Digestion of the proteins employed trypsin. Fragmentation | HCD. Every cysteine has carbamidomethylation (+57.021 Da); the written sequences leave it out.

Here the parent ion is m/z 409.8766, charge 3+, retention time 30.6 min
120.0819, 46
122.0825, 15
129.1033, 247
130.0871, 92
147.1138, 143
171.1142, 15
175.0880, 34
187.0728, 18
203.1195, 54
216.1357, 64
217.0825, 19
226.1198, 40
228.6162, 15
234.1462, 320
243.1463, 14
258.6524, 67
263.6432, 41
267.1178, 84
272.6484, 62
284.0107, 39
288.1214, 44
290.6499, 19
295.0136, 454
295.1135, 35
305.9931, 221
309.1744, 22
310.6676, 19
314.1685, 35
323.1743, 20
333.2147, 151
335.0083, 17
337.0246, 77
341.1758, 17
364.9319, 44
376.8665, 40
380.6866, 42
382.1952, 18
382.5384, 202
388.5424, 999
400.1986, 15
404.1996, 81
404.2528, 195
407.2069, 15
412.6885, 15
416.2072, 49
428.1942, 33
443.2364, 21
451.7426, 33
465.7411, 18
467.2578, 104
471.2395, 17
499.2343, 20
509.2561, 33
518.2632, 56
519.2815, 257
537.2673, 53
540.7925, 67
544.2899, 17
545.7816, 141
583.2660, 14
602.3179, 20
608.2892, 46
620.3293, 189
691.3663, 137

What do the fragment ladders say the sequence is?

Taking the precursor at m/z 409.8766 with its charge of 3+, we get a neutral mass of 1226.608 Da.

From a start of water plus a proton (19.018), the y ions read from the C-terminal end:
y1 147.1138: +128.0960 = K
y2 234.1462: +87.0324 = S
y3 333.2147: +99.0685 = V
y4 404.2528: +71.0381 = A
y5 519.2815: +115.0287 = D
y6 620.3293: +101.0478 = T
y7 691.3663: +71.0370 = A
From the last y ion up to MH+: 536.25 = an unresolved gap

b series | from N-terminus | start H+ (1.007):
b2 295.1135: +294.1062 = a gap that may be F + M(+15.99), or M + Y (this step gives no order)
b 608.2892: +313.1757 = an unresolved gap

Joining the ladders at b 295.1135 and y 691.3663: 242.14 = a gap that may be E + L/I, or K + N (this step gives no order)

Sequence with mass gaps: (294.1062 Da)(242.14 Da)ATDAVSK.

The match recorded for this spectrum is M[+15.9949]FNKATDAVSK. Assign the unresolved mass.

294.1062 = M[+15.9949]F (calculated 294.104)
242.14 = NK (calculated 242.138)
Its calculated mass is 1226.597 Da, and the precursor gives 1226.608.

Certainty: 99%
What each peak is: [(120.08, "Imm-F"), (129.10, "y1-H2O"), (130.09, "y1-NH3"), (147.11, "y1"), (216.14, "y2-H2O"), (234.15, "y2"), (267.12, "a2"), (288.12, "internal ATD"), (295.11, "b2"), (310.67, "y6^2"), (333.21, "y3"), (388.54, "precursor-CH4SO^3"), (404.20, "precursor-NH3^3"), (404.25, "y4"), (412.69, "b7^2"), (467.26, "y9^2"), (519.28, "y5"), (540.79, "y10^2"), (544.29, "b5-CH4SO"), (602.32, "y6-H2O"), (608.29, "b5"), (620.33, "y6"), (691.37, "y7")]